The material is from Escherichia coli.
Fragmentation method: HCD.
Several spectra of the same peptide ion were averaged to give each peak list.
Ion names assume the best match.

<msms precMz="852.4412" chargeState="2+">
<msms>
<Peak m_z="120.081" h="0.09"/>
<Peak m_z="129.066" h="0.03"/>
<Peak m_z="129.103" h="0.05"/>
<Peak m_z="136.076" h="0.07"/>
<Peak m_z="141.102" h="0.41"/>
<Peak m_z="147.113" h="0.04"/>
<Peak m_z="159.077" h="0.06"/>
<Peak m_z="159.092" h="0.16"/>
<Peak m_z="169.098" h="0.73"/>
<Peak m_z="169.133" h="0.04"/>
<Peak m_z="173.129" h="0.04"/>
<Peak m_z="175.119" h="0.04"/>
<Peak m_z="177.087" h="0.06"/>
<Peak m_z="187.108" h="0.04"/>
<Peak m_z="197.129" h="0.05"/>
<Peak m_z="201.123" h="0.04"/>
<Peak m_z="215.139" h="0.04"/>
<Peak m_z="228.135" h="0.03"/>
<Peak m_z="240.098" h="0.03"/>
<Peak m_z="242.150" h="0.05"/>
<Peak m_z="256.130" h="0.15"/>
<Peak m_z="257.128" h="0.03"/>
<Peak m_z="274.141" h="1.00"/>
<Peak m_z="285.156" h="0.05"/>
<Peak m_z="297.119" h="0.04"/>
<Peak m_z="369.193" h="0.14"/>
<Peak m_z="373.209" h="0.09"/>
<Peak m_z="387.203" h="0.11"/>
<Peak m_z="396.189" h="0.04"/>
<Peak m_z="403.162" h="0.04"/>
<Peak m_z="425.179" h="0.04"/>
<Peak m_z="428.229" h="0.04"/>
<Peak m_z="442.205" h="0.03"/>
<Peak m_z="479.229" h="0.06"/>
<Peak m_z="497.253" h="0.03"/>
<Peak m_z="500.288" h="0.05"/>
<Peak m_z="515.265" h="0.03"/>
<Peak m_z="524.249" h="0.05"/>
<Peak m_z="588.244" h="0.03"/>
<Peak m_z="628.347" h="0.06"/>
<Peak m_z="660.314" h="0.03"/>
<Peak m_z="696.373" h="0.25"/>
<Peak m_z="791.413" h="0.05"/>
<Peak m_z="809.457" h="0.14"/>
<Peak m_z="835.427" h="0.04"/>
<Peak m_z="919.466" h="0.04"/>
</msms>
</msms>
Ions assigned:
y2	177.09
y3	274.14
y4	373.21
b2	201.12
b3	387.20
b4	500.29
b5	628.35
b6	791.41
b7	919.47
y2-H2O	159.08
y3-H2O	256.13
b3-H2O	369.19
a2	173.13
internal PA-CO	141.10
internal PA	169.10
internal VP-CO	169.13
internal VP	197.13
internal QV	228.14
internal LQ	242.15
internal QQ	257.13
internal GQV	285.16
internal WLQ	428.23
internal QQGQ	442.21
internal SWLQ	515.27
immonium Y	136.08
immonium W	159.09
Plausible peptides:
1) LSWLQYQQGQVVPAS, very strong
Mods: none | Elemental formula: C78H118N20O23 | Monoisotopic mass: 1702.8679 Da